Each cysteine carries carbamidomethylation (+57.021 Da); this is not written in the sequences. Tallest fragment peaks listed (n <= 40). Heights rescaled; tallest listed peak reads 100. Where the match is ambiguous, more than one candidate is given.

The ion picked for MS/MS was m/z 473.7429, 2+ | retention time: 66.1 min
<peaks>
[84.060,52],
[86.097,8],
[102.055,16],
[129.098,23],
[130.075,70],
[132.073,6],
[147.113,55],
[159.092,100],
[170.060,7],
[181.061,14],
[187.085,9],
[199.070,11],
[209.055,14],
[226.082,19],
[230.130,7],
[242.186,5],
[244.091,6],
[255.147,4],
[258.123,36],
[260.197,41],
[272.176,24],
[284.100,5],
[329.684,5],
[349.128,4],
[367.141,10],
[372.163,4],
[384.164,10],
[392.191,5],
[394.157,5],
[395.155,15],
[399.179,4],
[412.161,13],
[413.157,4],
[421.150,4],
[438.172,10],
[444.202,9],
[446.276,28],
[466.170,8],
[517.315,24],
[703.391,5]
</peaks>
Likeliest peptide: ENWAWIK
ID confidence: near certain
Other contenders: none
Formula: C46H63N11O11
Share of listed intensity explained: 53%
From protein: Aminopeptidase (pepN, A0A0H2ZN13)
Position in protein: 765-771
Precursor neutral mass: 945.471 Da
What each peak is: {"y1 +K": 147.113, "y2 +I": 260.197, "y3 +W": 446.276, "y4 +A": 517.315, "y5 +W": 703.391, "b2 +EN": 244.091, "y2-H2O": 242.186, "b2-H2O": 226.082, "b3-H2O": 412.161, "a1": 102.055, "WA-CO internal": 230.130, "WA internal": 258.123, "WAW internal": 444.202, "immonium L/I": 86.097, "immonium W": 159.092}

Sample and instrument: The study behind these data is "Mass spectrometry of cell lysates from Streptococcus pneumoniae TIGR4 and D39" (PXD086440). Organisms in this study: Streptococcus pneumoniae TIGR4 and Streptococcus pneumoniae D39. Enzymatic digestion was performed using trypsin. Instrument | Q Exactive HF.